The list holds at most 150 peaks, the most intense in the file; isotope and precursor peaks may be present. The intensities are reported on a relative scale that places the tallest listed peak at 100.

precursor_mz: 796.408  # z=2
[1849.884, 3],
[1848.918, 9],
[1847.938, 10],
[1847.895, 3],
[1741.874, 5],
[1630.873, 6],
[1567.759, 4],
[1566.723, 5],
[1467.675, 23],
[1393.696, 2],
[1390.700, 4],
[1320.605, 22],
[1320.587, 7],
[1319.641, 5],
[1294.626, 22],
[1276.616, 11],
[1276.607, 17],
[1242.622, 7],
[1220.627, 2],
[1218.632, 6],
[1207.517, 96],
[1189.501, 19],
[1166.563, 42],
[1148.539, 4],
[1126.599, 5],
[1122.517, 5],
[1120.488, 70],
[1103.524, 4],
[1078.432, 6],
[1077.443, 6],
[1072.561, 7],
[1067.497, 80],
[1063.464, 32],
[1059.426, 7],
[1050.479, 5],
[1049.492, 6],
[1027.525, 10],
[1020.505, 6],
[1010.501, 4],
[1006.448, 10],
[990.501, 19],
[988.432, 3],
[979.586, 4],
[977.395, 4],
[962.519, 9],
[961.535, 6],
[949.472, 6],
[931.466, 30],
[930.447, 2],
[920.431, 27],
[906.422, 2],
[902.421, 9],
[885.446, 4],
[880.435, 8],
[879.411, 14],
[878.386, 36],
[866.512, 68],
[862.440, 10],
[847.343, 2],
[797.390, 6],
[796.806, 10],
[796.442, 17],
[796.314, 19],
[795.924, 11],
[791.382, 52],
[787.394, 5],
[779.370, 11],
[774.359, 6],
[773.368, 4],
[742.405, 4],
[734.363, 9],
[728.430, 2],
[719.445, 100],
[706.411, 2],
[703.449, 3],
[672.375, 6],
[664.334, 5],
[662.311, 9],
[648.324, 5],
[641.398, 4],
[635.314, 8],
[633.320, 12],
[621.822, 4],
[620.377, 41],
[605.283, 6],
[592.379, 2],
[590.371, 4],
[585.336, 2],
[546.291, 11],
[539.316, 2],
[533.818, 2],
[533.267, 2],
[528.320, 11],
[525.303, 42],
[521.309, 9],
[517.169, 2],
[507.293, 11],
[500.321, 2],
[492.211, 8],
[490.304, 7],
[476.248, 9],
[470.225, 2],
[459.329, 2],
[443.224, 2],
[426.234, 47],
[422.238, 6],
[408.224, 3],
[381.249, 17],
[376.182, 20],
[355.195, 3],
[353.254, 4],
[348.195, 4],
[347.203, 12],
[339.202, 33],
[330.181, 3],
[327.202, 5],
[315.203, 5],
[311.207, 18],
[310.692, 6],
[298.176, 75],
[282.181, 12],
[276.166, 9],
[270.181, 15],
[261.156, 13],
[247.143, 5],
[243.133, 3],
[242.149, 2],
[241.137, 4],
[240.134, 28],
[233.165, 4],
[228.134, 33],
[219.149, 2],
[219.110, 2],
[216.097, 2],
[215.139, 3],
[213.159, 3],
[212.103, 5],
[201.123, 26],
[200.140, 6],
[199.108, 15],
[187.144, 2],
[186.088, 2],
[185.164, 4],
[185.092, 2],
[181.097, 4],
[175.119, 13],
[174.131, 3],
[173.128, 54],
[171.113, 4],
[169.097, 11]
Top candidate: [Formyl]-AVVQVFEGTSGIDNK
Estimated probability: 85%
Could also be: none
PTMs: formylation on the N-terminus; Monoisotopic mass: 1590.7890 Da; Bond coverage: 12 of 14; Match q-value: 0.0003; Neutral mass: 1590.801 Da; Residues whose order the peaks leave open: A1-V2, N14-K15
Interpreted peaks: 171.11 (a2) | 181.10 (b2-H2O) | 199.11 (b2) | 261.16 (y2) | 270.18 (a3) | 298.18 (b3) | 327.20 (int(VVQ)) | 376.18 (y3) | 408.22 (b4-H2O) | 426.23 (b4) | 507.29 (b5-H2O) | 525.30 (b5) | 546.29 (y5) | 633.32 (y6) | 672.38 (b6) | 734.36 (y7) | 774.36 (y8-NH3) | 787.39 (precursor-H2O^2) | 791.38 (y8) | 902.42 (y9-H2O) | 920.43 (y9) | 1049.49 (y10-H2O) | 1050.48 (y10-NH3) | 1067.50 (y10) | 1103.52 (b11) | 1166.56 (y11) | 1276.62 (y12-H2O) | 1294.63 (y12) | 1393.70 (y13)

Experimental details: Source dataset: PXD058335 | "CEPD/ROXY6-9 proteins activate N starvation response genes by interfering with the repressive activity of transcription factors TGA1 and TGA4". organism=Arabidopsis thaliana. Conditions of this sample: strain: Col-0; material: root; treatment: biotin 150 µM, 1 h; extract: streptavidin pull-down of biotinylated proteins. Proteins were subjected to digestion with trypsin. Data were collected on Q Exactive HF. Note that fragments of known charge are reported as if singly charged.